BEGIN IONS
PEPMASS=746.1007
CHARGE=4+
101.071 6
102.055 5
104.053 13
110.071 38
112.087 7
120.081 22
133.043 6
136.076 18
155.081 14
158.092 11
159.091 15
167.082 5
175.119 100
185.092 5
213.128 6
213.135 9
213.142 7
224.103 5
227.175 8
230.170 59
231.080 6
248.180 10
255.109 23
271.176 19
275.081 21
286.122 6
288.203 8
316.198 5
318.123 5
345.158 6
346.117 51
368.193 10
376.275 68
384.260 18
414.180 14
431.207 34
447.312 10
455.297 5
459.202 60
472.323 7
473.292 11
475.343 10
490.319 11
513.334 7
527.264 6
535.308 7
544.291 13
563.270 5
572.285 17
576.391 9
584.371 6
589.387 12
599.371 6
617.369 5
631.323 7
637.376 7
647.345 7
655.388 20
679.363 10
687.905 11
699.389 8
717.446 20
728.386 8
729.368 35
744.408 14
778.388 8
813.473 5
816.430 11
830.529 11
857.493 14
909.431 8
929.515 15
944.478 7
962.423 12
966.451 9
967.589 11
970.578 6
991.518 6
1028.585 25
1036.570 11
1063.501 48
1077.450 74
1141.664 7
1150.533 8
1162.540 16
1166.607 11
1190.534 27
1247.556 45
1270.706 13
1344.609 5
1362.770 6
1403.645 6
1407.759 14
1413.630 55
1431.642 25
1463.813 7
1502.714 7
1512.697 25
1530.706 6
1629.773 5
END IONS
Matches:
#1 (tmt)-SMDHFDDIGPSVVMASPGMMQSGLSR [98%]
Calculated monoisotopic mass: 2980.3754 Da
Error: -0.6 ppm
Explained intensity: 42%
Bonds covered: 16 of 25
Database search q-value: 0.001
Observed mass: 2980.374 Da
Residues whose order the peaks leave open: S1-D3, H4-D6, M14-A15, Q21-S25
Fragment matches:
101.071 → immonium Q
104.053 → immonium M
110.071 → immonium H
112.087 → immonium R-NH3
120.081 → immonium F
158.092 → y1-NH3
175.119 → y1
230.170 → intact tag
286.122 → int PGM
563.270 → b3
647.345 → y6
778.388 → y7
909.431 → y8
962.423 → b6
966.451 → y9
1063.501 → y10
1077.450 → b7
1150.533 → y11
1162.540 → a8
1190.534 → b8
1247.556 → b9
1344.609 → b10
1403.645 → a11
1413.630 → b11-H2O
1431.642 → b11
1502.714 → a12
1512.697 → b12-H2O
1530.706 → b12
1629.773 → b13

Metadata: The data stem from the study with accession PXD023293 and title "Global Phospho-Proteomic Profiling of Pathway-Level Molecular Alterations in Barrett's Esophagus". Species: Homo sapiens. Experimental condition: material: esophageal biopsy; multiplexed: Barrett's esophagus, paired adjacent normal and non-Barrett's control biopsies. Cleavage enzyme: trypsin. Acquisition instrument: Q Exactive HF-X. These are deconvoluted peaks, so an ion of higher charge, the precursor included, can appear at its 1+ m/z.